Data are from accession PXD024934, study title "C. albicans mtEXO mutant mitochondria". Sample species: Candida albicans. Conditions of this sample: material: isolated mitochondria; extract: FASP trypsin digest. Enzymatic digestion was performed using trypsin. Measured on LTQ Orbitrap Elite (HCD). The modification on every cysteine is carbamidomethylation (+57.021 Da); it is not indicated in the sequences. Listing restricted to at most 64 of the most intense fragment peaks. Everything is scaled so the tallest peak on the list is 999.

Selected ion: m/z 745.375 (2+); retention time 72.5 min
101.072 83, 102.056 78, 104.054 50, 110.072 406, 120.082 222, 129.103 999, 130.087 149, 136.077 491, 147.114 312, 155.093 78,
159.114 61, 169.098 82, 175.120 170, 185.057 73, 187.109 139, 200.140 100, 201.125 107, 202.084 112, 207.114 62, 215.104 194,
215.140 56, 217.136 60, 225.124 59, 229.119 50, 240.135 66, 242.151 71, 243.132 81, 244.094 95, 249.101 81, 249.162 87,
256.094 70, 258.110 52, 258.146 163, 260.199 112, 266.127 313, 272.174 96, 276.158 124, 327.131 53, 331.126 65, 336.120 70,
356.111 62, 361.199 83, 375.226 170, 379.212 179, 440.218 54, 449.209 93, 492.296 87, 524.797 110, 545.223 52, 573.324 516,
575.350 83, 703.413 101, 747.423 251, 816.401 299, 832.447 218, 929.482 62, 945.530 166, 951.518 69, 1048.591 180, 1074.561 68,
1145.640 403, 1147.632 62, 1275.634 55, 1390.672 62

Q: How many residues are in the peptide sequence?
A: 13 amino acid residues.

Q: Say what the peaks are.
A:
147.11  y1 +K
276.16  y2 +E
375.23  y3 +V
575.35  y5 +SI
832.45  y7 +EQ
945.53  y8 +L
1074.56  y9 +E
1390.67  y12 +DSN
215.10  b2 +VD
545.22  b5 +SNE
129.10  y1-H2O
130.09  y1-NH3
258.15  y2-H2O
187.11  a2
331.13  internal SNE
101.07  imm Q
102.06  imm E

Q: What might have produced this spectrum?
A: VDSNELEQSIVEK [0.99]

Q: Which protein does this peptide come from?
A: Ribosylnicotinamide kinase (CAALFM_CR04230WA, A0A1D8PSP6), residues 201 to 213.